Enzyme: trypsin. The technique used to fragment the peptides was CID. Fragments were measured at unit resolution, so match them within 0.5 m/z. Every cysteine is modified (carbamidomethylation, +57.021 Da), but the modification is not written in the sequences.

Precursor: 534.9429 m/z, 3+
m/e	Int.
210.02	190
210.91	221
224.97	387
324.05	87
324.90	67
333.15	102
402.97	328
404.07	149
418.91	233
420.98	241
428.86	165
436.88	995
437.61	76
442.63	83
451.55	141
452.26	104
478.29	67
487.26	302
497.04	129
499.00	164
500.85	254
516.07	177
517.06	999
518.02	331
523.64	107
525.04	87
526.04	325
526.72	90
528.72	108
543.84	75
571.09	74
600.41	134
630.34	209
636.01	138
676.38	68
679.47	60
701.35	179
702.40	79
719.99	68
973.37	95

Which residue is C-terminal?
Lysine (K)

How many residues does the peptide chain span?
It contains 15 residues.

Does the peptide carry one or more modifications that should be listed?
No modification to report.

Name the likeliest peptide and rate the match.
1. SQHAADYEAIIASVK (0.99)

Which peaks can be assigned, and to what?
y3+ at 333.15; b8-H2O++ at 442.63; b8++ at 451.55; b9++ at 487.26; y9++ at 497.04; y5+ at 517.06; y5+ M+1 at 518.02; b10++ at 543.84; b11++ at 600.41; y6+ at 630.34; b12++ at 636.01; b13++ at 679.47; y7+ at 701.35; y7+ M+1 at 702.40; b14-H2O++ at 719.99; b9+ at 973.37

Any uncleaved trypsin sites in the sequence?
Count: 0.